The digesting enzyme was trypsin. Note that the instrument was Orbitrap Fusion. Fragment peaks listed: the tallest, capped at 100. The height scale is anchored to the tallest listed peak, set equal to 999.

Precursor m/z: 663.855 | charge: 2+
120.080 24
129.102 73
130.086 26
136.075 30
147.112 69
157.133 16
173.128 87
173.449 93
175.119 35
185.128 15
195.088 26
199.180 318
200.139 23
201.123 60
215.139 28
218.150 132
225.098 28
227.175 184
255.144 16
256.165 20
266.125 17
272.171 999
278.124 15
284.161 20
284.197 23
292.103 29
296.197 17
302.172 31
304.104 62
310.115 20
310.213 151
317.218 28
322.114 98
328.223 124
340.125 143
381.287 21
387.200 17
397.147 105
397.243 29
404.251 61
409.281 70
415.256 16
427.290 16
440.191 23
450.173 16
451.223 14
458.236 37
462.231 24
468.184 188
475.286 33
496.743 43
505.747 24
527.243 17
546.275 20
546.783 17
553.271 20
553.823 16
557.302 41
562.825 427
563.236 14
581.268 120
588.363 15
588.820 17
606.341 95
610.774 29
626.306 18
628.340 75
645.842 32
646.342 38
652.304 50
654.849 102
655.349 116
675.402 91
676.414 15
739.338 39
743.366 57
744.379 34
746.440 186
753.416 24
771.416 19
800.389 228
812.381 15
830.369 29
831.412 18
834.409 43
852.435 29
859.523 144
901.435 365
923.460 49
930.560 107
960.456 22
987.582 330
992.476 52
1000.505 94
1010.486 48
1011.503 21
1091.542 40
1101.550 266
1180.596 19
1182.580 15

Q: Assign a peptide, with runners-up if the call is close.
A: DSHGAIASLASVAK (99%)

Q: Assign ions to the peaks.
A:
- y1-H2O, 129.10
- y1-NH3, 130.09
- y1, 147.11
- internal AI-CO, 157.13
- internal AI, 185.13
- internal HG, 195.09
- y2-H2O, 200.14
- y2-NH3, 201.12
- y2, 218.15
- internal SH, 225.10
- internal AIA, 256.17
- internal HGA, 266.13
- y3, 317.22
- b3-H2O, 322.11
- b3, 340.13
- b4, 397.15
- y4, 404.25
- a5, 440.19
- b5-H2O, 450.17
- b10 2+, 462.23
- b5, 468.18
- y5, 475.29
- b11-H2O 2+, 496.74
- b11 2+, 505.75
- b12-H2O 2+, 546.28
- a6, 553.27
- y12-H2O 2+, 553.82
- y12 2+, 562.83
- b6, 581.27
- y13 2+, 606.34
- b7, 652.30
- precursor-H2O 2+, 654.85
- precursor-H2O 2+ M+1, 655.35
- y7, 675.40
- b8, 739.34
- y8, 746.44
- b9-H2O, 834.41
- y9, 859.52
- b10, 923.46
- y10, 930.56
- y11, 987.58
- b11-H2O, 992.48
- b11, 1010.49
- b12-H2O, 1091.54
- b13, 1180.60
Probable co-eluting peptide: IITVTGDAVADPR/2 at m/z 664.36, with y1 175.12, b2 227.18, y2 272.17, b3 328.22, y3 387.20, b4 427.29, y4 458.24, y5 557.30, y6 628.34, y7 743.37, y8 800.39, y9 901.44, y10 1000.51, y11 1101.55